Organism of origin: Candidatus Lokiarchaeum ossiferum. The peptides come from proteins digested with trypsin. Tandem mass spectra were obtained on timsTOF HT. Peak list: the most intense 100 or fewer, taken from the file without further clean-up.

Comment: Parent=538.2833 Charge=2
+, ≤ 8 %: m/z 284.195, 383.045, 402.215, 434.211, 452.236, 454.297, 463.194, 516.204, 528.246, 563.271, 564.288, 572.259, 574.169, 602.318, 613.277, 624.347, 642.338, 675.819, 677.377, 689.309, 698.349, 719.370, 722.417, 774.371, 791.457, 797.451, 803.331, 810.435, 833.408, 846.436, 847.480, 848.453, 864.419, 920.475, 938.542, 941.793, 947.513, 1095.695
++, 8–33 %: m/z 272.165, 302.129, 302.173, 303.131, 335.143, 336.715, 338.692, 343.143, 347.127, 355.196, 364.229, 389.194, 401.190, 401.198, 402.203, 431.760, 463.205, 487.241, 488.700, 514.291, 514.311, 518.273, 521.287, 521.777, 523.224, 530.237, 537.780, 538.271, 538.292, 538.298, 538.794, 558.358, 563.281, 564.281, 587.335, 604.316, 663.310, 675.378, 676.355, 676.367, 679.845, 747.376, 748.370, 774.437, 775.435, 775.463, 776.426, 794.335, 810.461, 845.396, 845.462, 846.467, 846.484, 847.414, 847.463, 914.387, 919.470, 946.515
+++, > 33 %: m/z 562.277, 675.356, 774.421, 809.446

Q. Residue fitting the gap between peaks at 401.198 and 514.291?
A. Gap: 113.093 | Match: leucine or isoleucine (L/I) | Residue mass: 113.084

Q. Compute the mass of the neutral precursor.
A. Computed: 1074.552 Da. Method: (m/z − 1.00728) × 2.

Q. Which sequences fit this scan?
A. ETAVIVNCAR
Match confidence: almost certain

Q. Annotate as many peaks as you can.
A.
463.205	y4
562.277	y5
675.356	y6
774.437	y7
845.462	y8
946.515	y9
302.129	b3
401.198	b4
514.291	b5
284.195	internal AVI
563.281	y5 13C
564.288	y5 13C2
676.355	y6 13C
775.435	y7 13C
846.467	y8 13C
947.513	y9 13C

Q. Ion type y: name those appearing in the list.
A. y4, y5, y6, y7, y8 and y9.

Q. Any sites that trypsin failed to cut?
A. There are none.

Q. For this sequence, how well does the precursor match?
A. m/z calculated: 538.2819. Resulting error: +2.7 ppm.